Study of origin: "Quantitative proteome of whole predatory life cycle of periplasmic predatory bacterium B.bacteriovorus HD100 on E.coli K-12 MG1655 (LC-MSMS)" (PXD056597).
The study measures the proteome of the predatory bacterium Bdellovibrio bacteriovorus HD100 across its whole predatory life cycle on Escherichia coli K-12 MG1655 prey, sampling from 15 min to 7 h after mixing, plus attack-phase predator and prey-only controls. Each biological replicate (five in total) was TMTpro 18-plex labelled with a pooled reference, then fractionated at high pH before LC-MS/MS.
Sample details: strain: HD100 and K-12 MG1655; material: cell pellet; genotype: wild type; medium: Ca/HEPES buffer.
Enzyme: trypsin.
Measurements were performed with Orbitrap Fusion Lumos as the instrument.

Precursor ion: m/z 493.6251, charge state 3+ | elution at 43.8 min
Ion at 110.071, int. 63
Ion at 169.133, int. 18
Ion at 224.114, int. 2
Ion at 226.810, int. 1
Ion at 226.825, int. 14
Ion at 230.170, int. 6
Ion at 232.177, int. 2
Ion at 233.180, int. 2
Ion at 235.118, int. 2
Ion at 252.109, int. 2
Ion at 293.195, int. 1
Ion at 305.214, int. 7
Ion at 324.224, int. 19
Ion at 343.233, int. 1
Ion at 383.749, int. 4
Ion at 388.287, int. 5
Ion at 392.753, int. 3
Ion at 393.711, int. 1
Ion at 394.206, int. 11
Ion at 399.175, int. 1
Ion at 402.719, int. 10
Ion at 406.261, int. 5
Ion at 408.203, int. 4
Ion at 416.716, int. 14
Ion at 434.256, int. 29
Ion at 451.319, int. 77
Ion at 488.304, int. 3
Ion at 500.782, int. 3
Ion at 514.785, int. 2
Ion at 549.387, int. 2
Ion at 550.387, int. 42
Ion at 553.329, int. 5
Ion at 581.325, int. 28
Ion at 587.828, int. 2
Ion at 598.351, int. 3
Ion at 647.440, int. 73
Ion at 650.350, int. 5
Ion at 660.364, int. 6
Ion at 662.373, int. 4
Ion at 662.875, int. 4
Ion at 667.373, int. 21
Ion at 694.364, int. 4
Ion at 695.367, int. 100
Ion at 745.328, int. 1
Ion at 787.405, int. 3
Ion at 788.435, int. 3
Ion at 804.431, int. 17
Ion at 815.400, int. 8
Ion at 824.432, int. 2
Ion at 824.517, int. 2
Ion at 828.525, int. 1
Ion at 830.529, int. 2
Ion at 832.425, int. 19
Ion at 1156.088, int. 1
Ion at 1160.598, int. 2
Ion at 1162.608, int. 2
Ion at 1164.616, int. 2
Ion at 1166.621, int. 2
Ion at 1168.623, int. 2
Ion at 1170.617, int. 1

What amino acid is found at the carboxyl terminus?
K, that is, lysine.

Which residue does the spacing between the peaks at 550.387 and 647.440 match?
The residue matching the gap of 97.053 is proline (P), residue mass 97.053.

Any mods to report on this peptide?
Reportable modification: yes; a TMTpro tag on the N-terminus and a TMTpro tag on K7.

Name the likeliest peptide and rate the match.
[+304.2071]-EFNHPVK[+304.2071]
Probability correct: 99%
Competing matches: n/a

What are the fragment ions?
mz,ion
110.071,imm(H)
224.114,internal NH-CO
235.118,internal HP
252.109,internal NH
305.214,whole tag
324.224,y3++
392.753,y4++
399.175,internal FNH
406.261,a1+
408.203,b4-NH3++
416.716,b4++
434.256,b1+
451.319,y1+
550.387,y2+
553.329,a2+
581.325,b2+
647.440,y3+
667.373,a3+
695.367,b3+
804.431,a4+
815.400,b4-NH3+
832.425,b4+

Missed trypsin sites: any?
No.

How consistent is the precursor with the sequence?
We calculate m/z 493.6252, so the error is -0.3 ppm.

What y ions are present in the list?
y1, y2, y3 and y4.